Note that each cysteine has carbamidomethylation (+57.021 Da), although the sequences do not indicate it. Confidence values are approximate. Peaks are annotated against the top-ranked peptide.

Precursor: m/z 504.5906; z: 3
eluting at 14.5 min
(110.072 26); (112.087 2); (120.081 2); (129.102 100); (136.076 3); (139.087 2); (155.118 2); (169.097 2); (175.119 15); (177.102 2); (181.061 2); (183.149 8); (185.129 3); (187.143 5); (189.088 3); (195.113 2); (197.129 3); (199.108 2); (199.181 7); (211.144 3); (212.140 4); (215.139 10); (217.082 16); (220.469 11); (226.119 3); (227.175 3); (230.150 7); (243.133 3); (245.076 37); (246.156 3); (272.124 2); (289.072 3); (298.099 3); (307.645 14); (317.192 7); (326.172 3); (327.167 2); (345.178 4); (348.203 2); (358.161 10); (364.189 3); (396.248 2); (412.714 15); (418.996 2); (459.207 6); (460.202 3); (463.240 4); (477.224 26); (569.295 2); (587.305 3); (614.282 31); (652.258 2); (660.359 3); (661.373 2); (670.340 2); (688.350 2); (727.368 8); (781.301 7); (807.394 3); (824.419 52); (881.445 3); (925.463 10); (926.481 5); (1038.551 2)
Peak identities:
| m/z | ion |
|---|---|
| 175.119 | y1 |
| 246.156 | y2 |
| 317.192 | y3 |
| 477.224 | y4 |
| 614.282 | y5 |
| 307.645 | y5^2+ |
| 727.368 | y6 |
| 364.189 | y6^2+ |
| 824.419 | y7 |
| 412.714 | y7^2+ |
| 925.463 | y8 |
| 463.240 | y8^2+ |
| 1038.551 | y9 |
| 230.150 | b2 |
| 345.178 | b3 |
| 587.305 | b5 |
| 688.350 | b6 |
| 460.202 | y4-NH3 |
| 807.394 | y7-NH3 |
| 212.140 | b2-H2O |
| 327.167 | b3-H2O |
| 569.295 | b5-H2O |
| 670.340 | b6-H2O |
| 660.359 | a6 |
| 183.149 | int PL-CO |
| 187.143 | int LT-CO |
| 197.129 | int LT-H2O |
| 199.108 | int TP |
| 211.144 | int PL |
| 215.139 | int LT |
| 217.082 | int DE-CO |
| 243.133 | int EL |
| 245.076 | int DE |
| 298.099 | int HC |
| 348.203 | int PLH |
| 358.161 | int DEL |
| 459.207 | int DELT |
| 110.072 | immonium H |
| 112.087 | immonium R-NH3 |
First choice: TKDELTPLHCAAR, near certain, 99%
Modifications: only the fixed ones | Elemental formula: C63H106N20O21S | Error: -4.1 ppm

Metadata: Proteins were proteolysed with trypsin. Fragmentation was carried out by HCD, with Q Exactive HF as the instrument.